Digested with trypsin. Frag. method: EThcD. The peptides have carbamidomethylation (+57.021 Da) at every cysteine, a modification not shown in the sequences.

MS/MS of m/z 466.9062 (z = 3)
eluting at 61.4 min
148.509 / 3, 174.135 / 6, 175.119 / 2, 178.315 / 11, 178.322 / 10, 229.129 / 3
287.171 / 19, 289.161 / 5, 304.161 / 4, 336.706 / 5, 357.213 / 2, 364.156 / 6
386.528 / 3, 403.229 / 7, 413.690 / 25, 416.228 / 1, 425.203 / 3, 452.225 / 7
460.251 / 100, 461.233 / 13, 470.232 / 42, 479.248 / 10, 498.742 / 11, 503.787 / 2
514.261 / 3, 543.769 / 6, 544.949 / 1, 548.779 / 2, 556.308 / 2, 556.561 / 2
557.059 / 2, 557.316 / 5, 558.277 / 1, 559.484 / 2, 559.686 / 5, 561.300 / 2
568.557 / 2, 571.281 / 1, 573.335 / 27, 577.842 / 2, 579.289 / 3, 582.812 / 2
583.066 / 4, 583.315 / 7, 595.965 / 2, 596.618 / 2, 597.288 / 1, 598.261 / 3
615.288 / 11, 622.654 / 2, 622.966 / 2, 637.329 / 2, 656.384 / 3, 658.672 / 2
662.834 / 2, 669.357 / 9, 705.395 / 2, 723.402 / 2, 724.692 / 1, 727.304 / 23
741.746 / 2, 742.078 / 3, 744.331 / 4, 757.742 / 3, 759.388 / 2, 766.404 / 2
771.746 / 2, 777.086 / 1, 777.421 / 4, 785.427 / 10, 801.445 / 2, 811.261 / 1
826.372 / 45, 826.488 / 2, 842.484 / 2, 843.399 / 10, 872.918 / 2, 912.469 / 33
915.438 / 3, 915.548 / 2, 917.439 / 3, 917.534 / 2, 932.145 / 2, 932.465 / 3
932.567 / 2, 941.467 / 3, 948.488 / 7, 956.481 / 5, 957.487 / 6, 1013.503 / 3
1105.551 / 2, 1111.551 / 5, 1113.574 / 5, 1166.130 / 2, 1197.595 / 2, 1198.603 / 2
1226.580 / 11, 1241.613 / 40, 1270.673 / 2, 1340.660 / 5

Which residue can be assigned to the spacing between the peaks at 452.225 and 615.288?
The gap equals 163.063 and corresponds to tyrosine (Y), which has a residue mass of 163.063.

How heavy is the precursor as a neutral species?
That works out to 1397.697 Da: (m/z − 1.00728) × 3.

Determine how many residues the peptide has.
Its length is 11 residues.

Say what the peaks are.
174.135  c(1)+
175.119  y(1)+
287.171  y(5)++
289.161  c(2)+
304.161  y(2)+
336.706  y(6)++
364.156  b(5)++
403.229  y(3)+
413.690  b(6)++
452.225  c(3)+
460.251  y(4)+
461.233  precursor-NH3+++
470.232  b(7)++
498.742  b(8)++
556.308  y(5)-NH3+
557.316  z(5)+
573.335  y(5)+
598.261  b(4)+
615.288  c(4)+
656.384  z(6)+
727.304  b(5)+
744.331  c(5)+
785.427  z(7)+
801.445  y(7)+
826.372  b(6)+
843.399  c(6)+
948.488  z(8)+
956.481  c(7)+
957.487  c(7)+ M+1
1013.503  c(8)+
1111.551  z(9)+
1226.580  z(10)+
1241.613  c(10)+

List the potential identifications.
RDYYEVLGVER
Match probability: 0.99

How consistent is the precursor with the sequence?
A theoretical m/z of 466.9053 puts the error at +2.0 ppm.

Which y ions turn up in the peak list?
y1, y2, y3, y4, y5, y6 and y7.

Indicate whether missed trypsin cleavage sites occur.
1, on the C-terminal side of R1.

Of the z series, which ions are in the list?
z5, z6, z7, z8, z9 and z10.